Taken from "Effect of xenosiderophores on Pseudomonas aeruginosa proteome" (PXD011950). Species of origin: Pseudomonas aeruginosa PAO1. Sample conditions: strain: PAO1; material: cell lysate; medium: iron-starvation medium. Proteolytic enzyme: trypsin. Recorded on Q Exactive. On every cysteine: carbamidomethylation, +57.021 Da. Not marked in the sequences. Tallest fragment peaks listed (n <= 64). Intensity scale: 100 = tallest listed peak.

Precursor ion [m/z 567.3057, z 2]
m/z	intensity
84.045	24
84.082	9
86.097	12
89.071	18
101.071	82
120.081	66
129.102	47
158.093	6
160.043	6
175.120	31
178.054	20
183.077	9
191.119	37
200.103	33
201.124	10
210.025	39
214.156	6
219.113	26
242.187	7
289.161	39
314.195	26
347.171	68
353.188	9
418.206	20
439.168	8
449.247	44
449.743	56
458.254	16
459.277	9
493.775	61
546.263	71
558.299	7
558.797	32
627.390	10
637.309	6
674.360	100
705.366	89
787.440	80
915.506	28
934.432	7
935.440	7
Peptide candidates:
1. FAQLKQENR	99%
Chemical formula: C49H80N16O15
Theoretical neutral mass: 1132.5989 Da
Precursor error: -1.8 ppm
Bonds covered: 8 of 8
From protein: Tryptophan synthase alpha chain (trpA, P07344)
Species: Pseudomonas aeruginosa
Measured neutral mass: 1132.597 Da
Residues whose order the peaks leave open: none
Annotated peaks: 674.360 = y5; 101.071 = imm Q; 787.440 = y6; 546.263 = y4; 347.171 = b3; 120.081 = imm F; 493.775 = y8(2+); 449.743 = y7-17(2+); 449.247 = y7-18(2+); 289.161 = y2; 191.119 = a2; 200.103 = internal AQ; 558.797 = prec-17(2+); 175.120 = y1; 915.506 = y7; 219.113 = b2; 84.045 = imm E-18; 418.206 = y3; 458.254 = y7(2+); 86.097 = imm L/I; 84.082 = imm K-17; 242.187 = internal LK; 558.299 = prec-18(2+); 158.093 = y1-17